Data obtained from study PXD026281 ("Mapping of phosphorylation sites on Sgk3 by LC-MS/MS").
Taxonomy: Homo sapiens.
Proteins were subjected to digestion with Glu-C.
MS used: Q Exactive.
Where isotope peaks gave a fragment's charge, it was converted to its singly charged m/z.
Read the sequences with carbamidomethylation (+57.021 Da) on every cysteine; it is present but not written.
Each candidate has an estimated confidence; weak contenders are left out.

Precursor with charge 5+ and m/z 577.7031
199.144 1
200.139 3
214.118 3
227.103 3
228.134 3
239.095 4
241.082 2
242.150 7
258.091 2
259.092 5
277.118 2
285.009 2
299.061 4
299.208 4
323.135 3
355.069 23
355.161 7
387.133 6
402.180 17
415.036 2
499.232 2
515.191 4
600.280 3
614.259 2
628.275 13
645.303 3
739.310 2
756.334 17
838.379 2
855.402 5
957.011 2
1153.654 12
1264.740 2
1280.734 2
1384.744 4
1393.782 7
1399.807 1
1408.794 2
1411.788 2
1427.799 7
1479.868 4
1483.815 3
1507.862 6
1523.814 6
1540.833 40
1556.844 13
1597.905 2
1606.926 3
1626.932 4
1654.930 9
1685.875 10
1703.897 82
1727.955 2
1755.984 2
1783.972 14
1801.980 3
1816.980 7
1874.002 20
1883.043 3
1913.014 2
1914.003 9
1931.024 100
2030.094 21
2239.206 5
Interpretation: IQCPEQVVGGIYGVLNRKRGHVFEE
Conf.: secure, 99%
Other candidates: none in contention
PTMs: only the fixed ones | Theoretical neutral mass: 2883.4814 Da | Share of listed intensity explained: 74% | Backbone bonds with an ion: 13 of 24 | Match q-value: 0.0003 | From protein: Elongation factor 2 (EEF2, P13639) | Protein positions: 749-773 | Species: Homo sapiens | Precursor neutral mass: 2883.479 Da | Order taken from the database: I1-Q2, L15-E25
Labelled peaks: 1931.024 y17, 1703.897 y14, 1540.833 y13, 2030.094 y18, 1874.002 y16, 402.180 b3, 756.334 b6, 628.275 b5, 1685.875 y14-H2O, 1914.003 y17-NH3, 355.161 int. PEQ, 242.150 b2, 1816.980 y15, 1523.814 y13-NH3, 387.133 int. CPE, 855.402 b7, 2239.206 y20-H2O, 259.092 y2-H2O, 1384.744 y11, 515.191 int. QCPE, 1483.815 y12, 228.134 int. QV, 600.280 a5, 227.103 int. PE, 214.118 int. VGG, 200.139 int. QV-CO, 1913.014 y17-H2O, 499.232 b4, 277.118 int. FE, 258.091 int. CP, 739.310 b6-NH3, 838.379 b7-NH3, 957.011 y17-H2O++, 199.144 int. VV